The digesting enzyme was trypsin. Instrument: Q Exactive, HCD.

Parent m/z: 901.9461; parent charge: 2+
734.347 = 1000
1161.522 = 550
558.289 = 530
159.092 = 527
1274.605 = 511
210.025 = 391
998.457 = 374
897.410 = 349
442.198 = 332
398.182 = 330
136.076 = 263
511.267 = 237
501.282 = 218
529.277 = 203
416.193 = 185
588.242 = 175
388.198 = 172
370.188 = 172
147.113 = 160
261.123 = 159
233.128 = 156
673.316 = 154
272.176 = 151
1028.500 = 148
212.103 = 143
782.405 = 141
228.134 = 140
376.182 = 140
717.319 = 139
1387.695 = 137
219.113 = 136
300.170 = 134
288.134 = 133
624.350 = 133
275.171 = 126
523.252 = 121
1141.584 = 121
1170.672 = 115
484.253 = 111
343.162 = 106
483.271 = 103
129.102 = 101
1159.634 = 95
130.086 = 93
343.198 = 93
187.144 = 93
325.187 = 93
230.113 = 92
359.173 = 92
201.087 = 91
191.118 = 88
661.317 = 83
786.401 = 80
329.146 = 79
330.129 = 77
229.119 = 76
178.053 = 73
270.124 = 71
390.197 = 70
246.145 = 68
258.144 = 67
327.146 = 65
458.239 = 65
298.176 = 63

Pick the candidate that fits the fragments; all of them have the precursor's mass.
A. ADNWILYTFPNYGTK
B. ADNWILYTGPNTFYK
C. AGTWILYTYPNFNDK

C, namely AGTWILYTYPNFNDK.

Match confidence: high
Labelled peaks: 129.102 [y1-H2O] | 130.086 [y1-NH3] | 136.076 [immonium Y] | 147.113 [y1] | 159.092 [immonium W] | 212.103 [b3-H2O] | 230.113 [b3] | 233.128 [YP-CO internal] | 261.123 [YP internal] | 270.124 [TW-H2O internal] | 272.176 [WI-CO internal] | 288.134 [TW internal] | 300.170 [WI internal] | 359.173 [PNF internal] | 376.182 [y3] | 388.198 [a4] | 398.182 [b4-H2O] | 416.193 [b4] | 458.239 [GTWI internal] | 501.282 [a5] | 511.267 [b5-H2O] | 523.252 [y4] | 529.277 [b5] | 588.242 [PNFND internal] | 624.350 [b6-H2O] | 717.319 [y6-NH3] | 734.347 [y6] | 897.410 [y7] | 998.457 [y8] | 1161.522 [y9] | 1274.605 [y10] | 1387.695 [y11]